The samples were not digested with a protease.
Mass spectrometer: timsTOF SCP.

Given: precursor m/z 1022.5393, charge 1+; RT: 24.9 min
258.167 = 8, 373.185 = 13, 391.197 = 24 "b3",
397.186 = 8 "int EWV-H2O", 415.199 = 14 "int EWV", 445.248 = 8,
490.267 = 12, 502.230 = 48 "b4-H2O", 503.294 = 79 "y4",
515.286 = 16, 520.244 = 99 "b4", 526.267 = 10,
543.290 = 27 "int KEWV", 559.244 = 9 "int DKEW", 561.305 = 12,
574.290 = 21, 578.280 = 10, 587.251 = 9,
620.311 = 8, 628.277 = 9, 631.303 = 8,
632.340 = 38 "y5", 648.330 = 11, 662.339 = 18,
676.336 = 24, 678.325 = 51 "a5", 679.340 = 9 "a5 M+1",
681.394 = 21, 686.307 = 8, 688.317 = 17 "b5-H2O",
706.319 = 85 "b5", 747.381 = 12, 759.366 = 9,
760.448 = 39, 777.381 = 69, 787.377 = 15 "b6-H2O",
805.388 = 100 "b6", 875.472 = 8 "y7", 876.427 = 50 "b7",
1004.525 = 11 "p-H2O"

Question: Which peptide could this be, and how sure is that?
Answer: FDKEWVAK (0.99)

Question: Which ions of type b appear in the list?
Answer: b3, b4, b5, b6 and b7.